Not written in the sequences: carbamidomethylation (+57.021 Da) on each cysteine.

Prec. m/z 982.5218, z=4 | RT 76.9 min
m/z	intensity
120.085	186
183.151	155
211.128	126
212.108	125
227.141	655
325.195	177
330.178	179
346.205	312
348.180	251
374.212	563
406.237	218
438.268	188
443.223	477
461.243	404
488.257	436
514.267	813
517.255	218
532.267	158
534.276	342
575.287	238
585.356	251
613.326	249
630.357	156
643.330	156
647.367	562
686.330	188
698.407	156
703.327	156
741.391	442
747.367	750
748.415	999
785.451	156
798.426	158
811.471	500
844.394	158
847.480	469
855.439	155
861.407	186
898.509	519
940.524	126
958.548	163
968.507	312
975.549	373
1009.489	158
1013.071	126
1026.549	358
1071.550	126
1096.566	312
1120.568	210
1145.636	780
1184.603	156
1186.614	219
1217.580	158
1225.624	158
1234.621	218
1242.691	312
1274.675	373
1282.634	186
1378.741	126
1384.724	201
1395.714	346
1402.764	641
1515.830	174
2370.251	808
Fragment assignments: {"406.237": "y4", "534.276": "y5 +Q", "647.367": "y6 +L", "748.415": "y7 +T", "847.480": "y8 +V", "975.549": "y9 +Q", "1145.636": "y11 +GL", "1274.675": "y12 +E", "1402.764": "y13 +Q", "1515.830": "y14 +L", "1013.071": "y20^2+", "2370.251": "y23 +PFT", "227.141": "b2 +[Acetyl]-AL", "374.212": "b3 +F", "461.243": "b4 +S", "532.267": "b5 +A", "747.367": "b7 +QS", "844.394": "b8 +P", "1120.568": "b10 +YI", "1234.621": "b11 +N", "517.255": "y5-NH3", "630.357": "y6-NH3", "958.548": "y9-NH3", "1384.724": "y13-H2O", "1395.714": "y27-NH3^2+", "443.223": "b4-H2O", "514.267": "b5-H2O", "643.330": "b6-NH3", "1217.580": "b11-NH3", "346.205": "a3", "438.268": "int. INPI", "488.257": "int. PYIN", "613.326": "int. PFTGPI"}
Matches:
1. [Acetyl]-ALFSAQSPYINPIIPFTGPIQGGLQEGLQVTLQGTTK (confident)
Chemical formula: C180H284N44O54
Backbone bonds with an ion: 20 of 36
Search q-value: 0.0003
Residues whose order the peaks leave open: A1-L2, Q6-S7, Y9-I10, P12-I14, P15-T17, G18-G23, G27-L28, G34-K37

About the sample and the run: The proteins underwent trypsin digestion.